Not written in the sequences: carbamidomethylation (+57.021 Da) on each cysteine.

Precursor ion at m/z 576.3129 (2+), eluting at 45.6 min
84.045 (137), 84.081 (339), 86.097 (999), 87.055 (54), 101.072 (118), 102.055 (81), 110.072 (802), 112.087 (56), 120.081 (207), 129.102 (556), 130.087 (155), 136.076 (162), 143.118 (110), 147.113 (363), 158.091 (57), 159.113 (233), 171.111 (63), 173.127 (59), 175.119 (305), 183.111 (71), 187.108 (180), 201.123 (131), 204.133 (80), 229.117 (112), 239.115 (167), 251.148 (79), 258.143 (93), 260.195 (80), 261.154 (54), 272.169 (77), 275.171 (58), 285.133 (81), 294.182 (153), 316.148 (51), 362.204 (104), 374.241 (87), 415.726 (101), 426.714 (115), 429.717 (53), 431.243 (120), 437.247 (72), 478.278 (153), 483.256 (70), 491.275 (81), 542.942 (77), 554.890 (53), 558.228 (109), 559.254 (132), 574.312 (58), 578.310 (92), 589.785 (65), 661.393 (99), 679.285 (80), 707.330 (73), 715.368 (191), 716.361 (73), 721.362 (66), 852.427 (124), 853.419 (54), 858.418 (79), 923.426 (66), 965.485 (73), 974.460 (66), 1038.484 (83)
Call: SVLHHFHFK - 99%
Mods: none; Molecular formula: C56H78N16O11; Calculated mass: 1150.6036 Da; Error: +6.6 ppm; Share of listed intensity explained: 58%; Bond coverage: 7 of 8; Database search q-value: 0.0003; Protein: Periodic tryptophan protein 2 homolog (PWP2, Q15269); Position in protein: 88-96; Protein's organism: Homo sapiens; Residues the ladder does not order: S1-V2
Labelled peaks:
m/z 84.081: imm K-NH3
m/z 86.097: imm L/I
m/z 110.072: imm H
m/z 120.081: imm F
m/z 129.102: y1-H2O
m/z 130.087: y1-NH3
m/z 147.113: y1
m/z 159.113: a2
m/z 187.108: b2
m/z 251.148: internal-LH
m/z 285.133: internal-HF
m/z 294.182: y2
m/z 426.714: y6^2
m/z 429.717: b7^2
m/z 431.243: y3
m/z 437.247: b4
m/z 483.256: y7^2
m/z 559.254: internal-HHFH
m/z 574.312: b5
m/z 578.310: y4
m/z 715.368: y5
m/z 852.427: y6

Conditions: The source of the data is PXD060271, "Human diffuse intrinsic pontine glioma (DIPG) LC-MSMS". Taxon: Homo sapiens. Sample details: material: cells; extract: anti-Flag immunoprecipitation. Digestion was done with trypsin. Spectra were acquired by HCD fragmentation; the instrument was Q Exactive HF.